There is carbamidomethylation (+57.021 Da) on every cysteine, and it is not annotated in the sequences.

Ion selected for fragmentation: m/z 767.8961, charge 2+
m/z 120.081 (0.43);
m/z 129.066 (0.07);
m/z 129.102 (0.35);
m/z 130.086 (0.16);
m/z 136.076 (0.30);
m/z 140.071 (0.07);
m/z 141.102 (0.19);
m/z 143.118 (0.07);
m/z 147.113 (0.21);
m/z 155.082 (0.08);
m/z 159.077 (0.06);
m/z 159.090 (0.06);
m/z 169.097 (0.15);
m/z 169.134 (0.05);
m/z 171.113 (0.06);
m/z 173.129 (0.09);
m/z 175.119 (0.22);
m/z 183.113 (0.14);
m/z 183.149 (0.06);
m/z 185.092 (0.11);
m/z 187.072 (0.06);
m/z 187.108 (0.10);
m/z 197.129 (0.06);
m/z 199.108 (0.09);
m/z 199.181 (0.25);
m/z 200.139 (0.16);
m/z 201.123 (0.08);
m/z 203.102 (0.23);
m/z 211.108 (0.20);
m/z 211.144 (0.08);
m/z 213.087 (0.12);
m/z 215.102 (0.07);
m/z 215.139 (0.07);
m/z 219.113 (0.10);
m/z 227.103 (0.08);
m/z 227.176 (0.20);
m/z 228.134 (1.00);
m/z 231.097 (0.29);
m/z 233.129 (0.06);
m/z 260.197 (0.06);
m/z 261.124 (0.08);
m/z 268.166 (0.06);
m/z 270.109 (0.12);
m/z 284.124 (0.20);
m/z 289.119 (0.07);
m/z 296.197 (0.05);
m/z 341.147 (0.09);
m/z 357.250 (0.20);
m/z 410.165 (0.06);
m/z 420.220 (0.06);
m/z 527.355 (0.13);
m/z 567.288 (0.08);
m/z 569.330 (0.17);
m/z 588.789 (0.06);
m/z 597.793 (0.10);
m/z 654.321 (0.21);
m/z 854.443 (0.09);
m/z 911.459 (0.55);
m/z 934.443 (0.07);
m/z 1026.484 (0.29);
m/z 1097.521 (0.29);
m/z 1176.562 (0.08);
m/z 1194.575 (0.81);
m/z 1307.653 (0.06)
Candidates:
  INLPAN[Deamidated]GSISFSGTR (near certain, 99%)
PTMs: deamidation on N6
Monoisotopic mass: 1533.7787 Da
Mass error: -0.7 ppm
Bond coverage: 10 of 14
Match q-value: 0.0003
From protein: prolyl oligopeptidase (TDE_1195, Q73NF8)
Location: 362-376
Stretches of unproven order: I1-N2, S8-I9, S12-T14
Fragment annotation: 175.119 is y1, 420.220 is y4, 567.288 is y5, 654.321 is y6, 854.443 is y8, 911.459 is y9, 1026.484 is y10, 1097.521 is y11, 1194.575 is y12, 597.793 is y12++, 1307.653 is y13, 228.134 is b2, 1176.562 is y12-H2O, 588.789 is y12-H2O++, 211.108 is b2-NH3, 200.139 is a2, 141.102 is int PA-CO, 159.077 is int GT, 169.097 is int PA, 173.129 is int SI-CO, 183.113 is int SI-H2O, 183.149 is int LP-CO, 187.072 is int AN[Deamidated], 201.123 is int SI, 211.144 is int LP, 284.124 is int PAN[Deamidated], 341.147 is int PAN[Deamidated]G, 120.081 is immonium F

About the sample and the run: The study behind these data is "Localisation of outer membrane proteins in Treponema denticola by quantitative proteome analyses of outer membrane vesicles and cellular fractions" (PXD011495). Source species: Treponema denticola ATCC 35405. Recorded for this sample: strain: ATCC 35405. Digestion enzyme: trypsin. Source instrument: Q Exactive.